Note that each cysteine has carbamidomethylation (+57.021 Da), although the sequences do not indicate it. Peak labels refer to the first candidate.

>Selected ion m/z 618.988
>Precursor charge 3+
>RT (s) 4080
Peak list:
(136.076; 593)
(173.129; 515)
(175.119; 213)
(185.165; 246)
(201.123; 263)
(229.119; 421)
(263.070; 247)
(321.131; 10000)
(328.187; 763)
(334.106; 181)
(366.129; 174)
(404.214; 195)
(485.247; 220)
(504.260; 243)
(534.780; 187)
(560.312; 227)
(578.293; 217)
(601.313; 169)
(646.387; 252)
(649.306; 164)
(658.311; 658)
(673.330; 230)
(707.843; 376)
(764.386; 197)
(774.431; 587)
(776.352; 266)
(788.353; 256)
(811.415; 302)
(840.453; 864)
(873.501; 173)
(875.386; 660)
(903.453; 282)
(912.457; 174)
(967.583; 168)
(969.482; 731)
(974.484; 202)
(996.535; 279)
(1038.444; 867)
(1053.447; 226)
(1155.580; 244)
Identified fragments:
y1+ +R	175.12
y6+	560.31
y9+ +GGH	811.42
y10+ +T	912.46
y11+ +G	969.48
y11++	485.25
y12++ +V	534.78
y13+ +S	1155.58
y13++	578.29
y14++ +C	658.31
y15++ +V	707.84
y16++ +L	764.39
b2+ +ID	229.12
b3+ +V	328.19
y14-H2O++	649.31
a2+	201.12
Proposed peptides:
  IDVLVCSVGTGGHSAGVAR (99%)
Share of listed intensity explained: 23% | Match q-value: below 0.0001 | Protein: S-sulfocysteine synthase (cysK2, Q79FV4) | Protein positions: 193-211 | Taxon: Mycobacterium tuberculosis | Neutral mass: 1853.942 Da

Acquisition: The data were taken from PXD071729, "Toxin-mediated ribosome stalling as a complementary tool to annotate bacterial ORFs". Organism: Mycobacterium tuberculosis H37Rv. The digestion used trypsin. Data were collected on Orbitrap Eclipse.